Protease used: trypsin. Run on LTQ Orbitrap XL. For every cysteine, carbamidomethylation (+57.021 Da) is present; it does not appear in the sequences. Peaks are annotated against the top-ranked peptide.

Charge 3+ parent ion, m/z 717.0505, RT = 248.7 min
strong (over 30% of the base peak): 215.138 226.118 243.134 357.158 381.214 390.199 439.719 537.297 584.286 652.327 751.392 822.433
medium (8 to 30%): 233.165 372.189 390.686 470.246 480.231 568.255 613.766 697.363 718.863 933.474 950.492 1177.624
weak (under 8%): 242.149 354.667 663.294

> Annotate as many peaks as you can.
215.14 -> a2 | 226.12 -> int PQ | 242.15 -> int LQ | 243.13 -> b2 | 357.16 -> int PQM | 372.19 -> b3-H2O | 381.21 -> y3 | 390.20 -> b3 | 537.30 -> y5 | 584.29 -> int PQMIN | 652.33 -> y6 | 751.39 -> y7 | 822.43 -> y8 | 933.47 -> y9-NH3 | 950.49 -> y9 | 1177.62 -> y11

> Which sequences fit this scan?
- ELFIPQMINLQAVDGVSFK (confidence 0.99)

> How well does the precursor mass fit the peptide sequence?
The mass error is +0.4 ppm, as the calculated m/z is 717.0502.

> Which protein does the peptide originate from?
Uncharacterized protein (PP_1423, Q88MZ5), residues 190 to 208.

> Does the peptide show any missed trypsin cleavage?
Missed sites: 0.

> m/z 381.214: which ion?
The peak at m/z 381.214 is the ion y3, which here means the last 3 residues (SFK), charge 1+.